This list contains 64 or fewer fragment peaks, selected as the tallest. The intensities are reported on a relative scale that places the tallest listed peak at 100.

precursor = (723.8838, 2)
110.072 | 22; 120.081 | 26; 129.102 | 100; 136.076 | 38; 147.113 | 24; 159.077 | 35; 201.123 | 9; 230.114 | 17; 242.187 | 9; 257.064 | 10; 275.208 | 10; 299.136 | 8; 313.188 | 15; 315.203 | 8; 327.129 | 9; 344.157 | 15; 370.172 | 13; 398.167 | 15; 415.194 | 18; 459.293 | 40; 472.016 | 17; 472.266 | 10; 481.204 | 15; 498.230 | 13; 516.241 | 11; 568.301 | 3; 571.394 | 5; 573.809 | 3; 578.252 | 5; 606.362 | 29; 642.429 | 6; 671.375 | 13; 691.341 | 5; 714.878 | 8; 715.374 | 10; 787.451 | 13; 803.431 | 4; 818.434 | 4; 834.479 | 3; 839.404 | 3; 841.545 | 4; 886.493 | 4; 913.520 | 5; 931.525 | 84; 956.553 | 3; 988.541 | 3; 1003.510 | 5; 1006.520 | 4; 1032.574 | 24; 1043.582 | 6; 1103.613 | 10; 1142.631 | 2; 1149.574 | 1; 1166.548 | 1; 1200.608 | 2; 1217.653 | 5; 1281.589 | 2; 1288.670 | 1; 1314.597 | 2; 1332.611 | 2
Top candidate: TGANATPLDFPSKK 0.99
Chemical formula: C64H103N17O21
Monoisotopic mass: 1445.7514 Da
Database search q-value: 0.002
Organism: Mus musculus
Specificity: one end was not made by the enzyme
Order not shown by the fragments: T1-G2, L8-D9, P11-S12
Peaks accounted for:
m/z 120.081: immonium F
m/z 129.102: y1-H2O
m/z 147.113: y1
m/z 159.077: b2
m/z 230.114: b3
m/z 275.208: y2
m/z 313.188: PSK internal
m/z 327.129: b4-NH3
m/z 344.157: b4
m/z 398.167: b5-NH3
m/z 415.194: b5
m/z 459.293: y4
m/z 498.230: b6-H2O
m/z 516.241: b6
m/z 606.362: y5
m/z 714.878: p-H2O++
m/z 715.374: p-NH3++
m/z 834.479: y7
m/z 913.520: y8-H2O
m/z 931.525: y8
m/z 1032.574: y9
m/z 1103.613: y10
m/z 1217.653: y11

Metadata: Sample source (organism): Mus musculus. The proteins were cleaved with trypsin. Fragmentation: HCD; instrument: Q Exactive HF-X.